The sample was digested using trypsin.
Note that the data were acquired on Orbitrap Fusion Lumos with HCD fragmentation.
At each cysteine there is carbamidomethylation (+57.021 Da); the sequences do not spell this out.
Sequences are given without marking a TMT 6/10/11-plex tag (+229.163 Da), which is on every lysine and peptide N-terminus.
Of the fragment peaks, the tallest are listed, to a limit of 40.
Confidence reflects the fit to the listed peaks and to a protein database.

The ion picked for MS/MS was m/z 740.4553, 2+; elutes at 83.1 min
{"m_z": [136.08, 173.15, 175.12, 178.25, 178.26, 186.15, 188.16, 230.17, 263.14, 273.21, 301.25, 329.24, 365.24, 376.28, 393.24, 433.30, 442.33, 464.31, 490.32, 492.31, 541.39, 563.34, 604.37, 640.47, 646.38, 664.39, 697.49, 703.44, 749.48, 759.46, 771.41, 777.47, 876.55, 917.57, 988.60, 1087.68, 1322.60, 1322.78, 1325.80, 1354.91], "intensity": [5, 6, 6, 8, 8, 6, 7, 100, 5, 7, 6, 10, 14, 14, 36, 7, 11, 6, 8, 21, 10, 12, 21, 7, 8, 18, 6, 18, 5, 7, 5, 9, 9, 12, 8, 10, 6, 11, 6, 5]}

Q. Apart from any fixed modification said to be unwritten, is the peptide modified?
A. No, nothing to report.

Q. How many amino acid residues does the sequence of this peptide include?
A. It has 10 residues.

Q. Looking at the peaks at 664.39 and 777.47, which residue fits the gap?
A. The difference is 113.08, which corresponds to leucine or isoleucine (L/I), residue mass 113.08.

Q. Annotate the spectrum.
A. Imm-Y (136.08), whole tag (230.17), a1 (365.24), y1 (376.28), b1 (393.24), y2 (433.30), a2 (464.31), y3 (490.32), b2 (492.31), b3 (563.34), y4 (604.37), b4-H2O (646.38), b4 (664.39), y5 (703.44), a5 (749.48), b5-H2O (759.46), b5 (777.47), b6 (876.55), y7 (917.57), y8 (988.60), y9 (1087.68)

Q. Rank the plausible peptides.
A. YVATIVNGGK (very high)

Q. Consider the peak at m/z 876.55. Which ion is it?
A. m/z 876.55 corresponds to b6, i.e. the first 6 residues (YVATIV), charge 1+.

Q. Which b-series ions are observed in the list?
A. b1, b2, b3, b4, b5 and b6.